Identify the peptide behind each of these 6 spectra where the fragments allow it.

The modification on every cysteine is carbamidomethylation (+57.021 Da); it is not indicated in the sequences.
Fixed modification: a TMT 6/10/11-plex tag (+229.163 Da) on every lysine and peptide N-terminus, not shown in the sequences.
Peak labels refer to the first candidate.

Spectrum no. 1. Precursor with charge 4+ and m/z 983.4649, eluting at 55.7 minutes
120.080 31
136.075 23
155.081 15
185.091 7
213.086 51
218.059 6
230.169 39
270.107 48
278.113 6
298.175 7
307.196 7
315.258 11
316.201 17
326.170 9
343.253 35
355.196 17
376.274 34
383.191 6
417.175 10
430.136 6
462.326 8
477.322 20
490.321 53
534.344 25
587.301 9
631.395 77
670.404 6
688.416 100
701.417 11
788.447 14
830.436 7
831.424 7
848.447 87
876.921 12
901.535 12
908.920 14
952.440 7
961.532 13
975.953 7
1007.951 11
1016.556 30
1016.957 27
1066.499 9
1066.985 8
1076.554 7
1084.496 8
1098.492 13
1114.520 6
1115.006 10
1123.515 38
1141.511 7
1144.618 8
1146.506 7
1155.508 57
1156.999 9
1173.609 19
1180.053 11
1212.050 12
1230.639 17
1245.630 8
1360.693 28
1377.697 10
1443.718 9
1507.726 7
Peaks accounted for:
120.080 → F immonium
136.075 → Y immonium
155.081 → int. GP
185.091 → int. PD-28
213.086 → int. PD
218.059 → int. CG
230.169 → whole tag
270.107 → int. GPD
278.113 → int. YN
307.196 → y4-18^2
315.258 → a1
316.201 → y4^2
326.170 → int. PDI
343.253 → b1
376.274 → y1
383.191 → int. GPDI
417.175 → int. FGPD
462.326 → a2
477.322 → y2
490.321 → b2
534.344 → y3
631.395 → y4
670.404 → y5-18
688.416 → y5
701.417 → b4
788.447 → b5
830.436 → y6-18
831.424 → y6-17
848.447 → y6
901.535 → b6
908.920 → b14^2
952.440 → b15^2
961.532 → y7
1007.951 → b16-18^2
1016.556 → b7
1016.957 → b16^2
1076.554 → y8
1098.492 → b17^2
1144.618 → b8
1146.506 → b18-18^2
1155.508 → b18^2
1173.609 → y9
1212.050 → b19^2
1230.639 → y10
1360.693 → b10
1377.697 → y11
1443.718 → b11-64
1507.726 → b11
Candidate peptides:
  LFPNSLDQTDM[+15.9949]HGDSEYNIMFGPDICGPGTK (secure)
PTMs: oxidation on M11 | Neutral mass: 3929.830 Da

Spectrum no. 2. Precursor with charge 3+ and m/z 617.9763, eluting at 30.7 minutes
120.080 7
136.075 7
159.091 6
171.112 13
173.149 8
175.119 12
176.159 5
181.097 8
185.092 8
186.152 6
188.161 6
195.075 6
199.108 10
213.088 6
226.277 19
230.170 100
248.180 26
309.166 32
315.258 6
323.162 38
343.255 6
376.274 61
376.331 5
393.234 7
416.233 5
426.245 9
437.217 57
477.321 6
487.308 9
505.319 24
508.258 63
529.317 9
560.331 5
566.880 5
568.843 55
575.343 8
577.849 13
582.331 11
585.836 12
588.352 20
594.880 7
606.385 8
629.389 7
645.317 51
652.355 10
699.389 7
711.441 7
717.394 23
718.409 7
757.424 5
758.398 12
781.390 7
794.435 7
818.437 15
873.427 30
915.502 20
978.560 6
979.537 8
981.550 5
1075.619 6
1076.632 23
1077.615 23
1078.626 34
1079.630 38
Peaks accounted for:
136.075 → Y immonium
230.170 → whole tag
323.162 → b3^2
376.274 → y1
393.234 → b1
437.217 → b5^2
487.308 → y2-18
505.319 → y2
508.258 → b2
588.352 → y3-64
645.317 → b3
652.355 → y3
717.394 → y4-64
758.398 → b4
781.390 → y4
873.427 → b5
915.502 → y6-64
Candidate peptides:
  YDHLDPTEM[+15.9949]EK (secure)
PTMs: oxidation on M9 | Neutral mass: 1850.907 Da

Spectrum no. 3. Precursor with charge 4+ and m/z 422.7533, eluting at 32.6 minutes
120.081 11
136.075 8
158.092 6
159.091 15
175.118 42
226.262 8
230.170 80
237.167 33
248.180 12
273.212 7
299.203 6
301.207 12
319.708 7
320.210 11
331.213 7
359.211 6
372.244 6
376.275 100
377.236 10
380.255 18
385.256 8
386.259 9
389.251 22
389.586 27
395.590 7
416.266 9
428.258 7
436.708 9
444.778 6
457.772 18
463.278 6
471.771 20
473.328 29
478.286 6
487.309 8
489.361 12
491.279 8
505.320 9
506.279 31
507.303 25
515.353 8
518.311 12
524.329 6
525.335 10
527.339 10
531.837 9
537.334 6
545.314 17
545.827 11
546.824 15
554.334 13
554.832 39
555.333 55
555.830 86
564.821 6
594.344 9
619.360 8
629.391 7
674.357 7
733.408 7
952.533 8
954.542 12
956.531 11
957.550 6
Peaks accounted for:
120.081 → F immonium
230.170 → whole tag
237.167 → y2^2
273.212 → a1
301.207 → b1
376.275 → y1
428.258 → b6^2
471.771 → b7^2
473.328 → y2
537.334 → b3-17
564.821 → b9^2
Candidate peptides:
  APRPFGSVSSPK (favoured)
Neutral mass: 1686.984 Da

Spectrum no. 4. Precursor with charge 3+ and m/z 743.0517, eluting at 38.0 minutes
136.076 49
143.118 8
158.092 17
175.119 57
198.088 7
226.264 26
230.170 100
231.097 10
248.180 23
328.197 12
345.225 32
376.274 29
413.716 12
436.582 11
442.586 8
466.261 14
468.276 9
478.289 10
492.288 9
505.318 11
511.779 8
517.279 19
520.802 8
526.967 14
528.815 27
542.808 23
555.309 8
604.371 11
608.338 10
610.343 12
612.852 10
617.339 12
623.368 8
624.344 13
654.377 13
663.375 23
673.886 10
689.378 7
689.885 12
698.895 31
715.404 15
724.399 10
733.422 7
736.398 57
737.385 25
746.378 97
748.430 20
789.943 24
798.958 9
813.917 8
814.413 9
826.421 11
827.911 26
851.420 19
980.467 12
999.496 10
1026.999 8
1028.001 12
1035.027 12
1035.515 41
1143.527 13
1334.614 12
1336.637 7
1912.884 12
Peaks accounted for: no assignments
Candidate peptides: unassigned
Neutral mass: 2226.133 Da

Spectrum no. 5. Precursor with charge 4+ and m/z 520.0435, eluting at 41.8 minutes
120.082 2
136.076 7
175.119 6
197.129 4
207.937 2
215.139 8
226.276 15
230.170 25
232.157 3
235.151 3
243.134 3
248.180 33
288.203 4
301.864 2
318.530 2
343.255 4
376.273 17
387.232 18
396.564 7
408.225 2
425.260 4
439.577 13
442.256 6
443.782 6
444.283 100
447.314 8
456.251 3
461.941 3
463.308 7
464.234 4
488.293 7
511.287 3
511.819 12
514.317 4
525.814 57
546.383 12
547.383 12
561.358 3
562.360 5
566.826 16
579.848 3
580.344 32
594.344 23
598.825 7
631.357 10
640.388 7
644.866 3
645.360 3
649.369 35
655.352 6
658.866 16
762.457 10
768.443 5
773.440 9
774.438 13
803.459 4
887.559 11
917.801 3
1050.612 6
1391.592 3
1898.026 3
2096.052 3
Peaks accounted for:
136.076 → Y immonium
175.119 → y1
230.170 → whole tag
288.203 → y2
425.260 → y3
464.234 → b2
598.825 → b6^2
655.352 → y5
768.443 → y6
Candidate peptides:
  M[+15.9949]SPYKDILETHLR (favoured)
Neutral mass: 2076.145 Da

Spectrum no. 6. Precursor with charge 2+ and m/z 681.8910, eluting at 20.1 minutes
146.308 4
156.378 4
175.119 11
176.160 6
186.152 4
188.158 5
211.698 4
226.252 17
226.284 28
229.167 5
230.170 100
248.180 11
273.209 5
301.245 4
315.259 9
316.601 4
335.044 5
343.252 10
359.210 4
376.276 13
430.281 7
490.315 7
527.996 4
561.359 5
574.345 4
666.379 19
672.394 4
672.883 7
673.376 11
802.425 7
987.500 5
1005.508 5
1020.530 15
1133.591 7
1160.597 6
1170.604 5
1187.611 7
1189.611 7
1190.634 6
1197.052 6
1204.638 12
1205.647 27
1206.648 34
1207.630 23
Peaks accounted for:
230.170 → whole tag
315.259 → a1
343.252 → b1
376.276 → y1
430.281 → b2
490.315 → y2
561.359 → y3
574.345 → b4
672.883 → p-18^2
673.376 → p-17^2
802.425 → b6
987.500 → b8
1020.530 → y8
Candidate peptides:
  LSGSNNANK (probable)
PTMs: only the fixed ones | Neutral mass: 1361.767 Da

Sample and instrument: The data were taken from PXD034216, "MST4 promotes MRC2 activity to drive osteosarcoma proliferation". The biological source of the sample is Homo sapiens. Recorded for this sample: strain: SaOS-2; material: osteosarcoma cells; tmt mix: MST4 overexpression and empty vector control, three replicates each. Enzyme: trypsin. Spectra from Orbitrap Fusion, fragmentation method HCD.